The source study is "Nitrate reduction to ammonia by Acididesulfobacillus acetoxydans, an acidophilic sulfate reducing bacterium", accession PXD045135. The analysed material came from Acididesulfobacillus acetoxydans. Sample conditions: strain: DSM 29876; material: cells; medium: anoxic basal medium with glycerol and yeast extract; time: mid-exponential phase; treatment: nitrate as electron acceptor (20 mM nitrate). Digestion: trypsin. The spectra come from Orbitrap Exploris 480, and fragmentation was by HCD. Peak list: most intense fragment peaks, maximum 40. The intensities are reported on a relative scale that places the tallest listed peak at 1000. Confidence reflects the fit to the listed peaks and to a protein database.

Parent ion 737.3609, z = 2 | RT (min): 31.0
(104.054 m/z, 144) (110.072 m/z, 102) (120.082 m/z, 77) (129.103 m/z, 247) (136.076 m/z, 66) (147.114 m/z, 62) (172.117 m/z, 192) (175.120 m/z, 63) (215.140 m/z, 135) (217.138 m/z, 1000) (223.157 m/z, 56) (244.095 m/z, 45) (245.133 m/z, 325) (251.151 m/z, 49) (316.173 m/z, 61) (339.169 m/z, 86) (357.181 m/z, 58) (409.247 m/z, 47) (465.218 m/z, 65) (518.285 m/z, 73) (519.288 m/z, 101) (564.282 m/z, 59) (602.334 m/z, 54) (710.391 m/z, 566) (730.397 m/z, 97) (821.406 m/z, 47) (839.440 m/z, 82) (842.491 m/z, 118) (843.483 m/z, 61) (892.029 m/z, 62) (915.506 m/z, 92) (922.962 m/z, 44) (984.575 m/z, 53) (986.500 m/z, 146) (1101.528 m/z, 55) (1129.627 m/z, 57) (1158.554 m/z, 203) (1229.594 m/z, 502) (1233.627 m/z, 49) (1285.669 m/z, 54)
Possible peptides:
* MIAGDFEPGFYVK (confidence 0.99)
PTMs: none
Chemical formula: C70H100N14O19S
Calculated mass: 1472.7010 Da
Precursor mass error: +4.2 ppm
Explained intensity: 70%
Bond coverage: 8 of 12
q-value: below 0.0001
Species: Acididesulfobacillus acetoxydans
Precursor neutral mass: 1472.707 Da
Stretches of unproven order: M1-I2, P8-F10, Y11-V12
Ion assignments:
- Imm-M, 104.054
- Imm-F, 120.082
- y1-H2O, 129.103
- Imm-Y, 136.076
- y1, 147.114
- a2, 217.138
- int. AGD, 244.095
- b2, 245.133
- b3, 316.173
- int. IAGD, 357.181
- y3, 409.247
- int. PGFY, 465.218
- int. PGFYV, 564.282
- y6, 710.391
- y7, 839.440
- y8, 986.500
- y9, 1101.528
- y10, 1158.554
- y11, 1229.594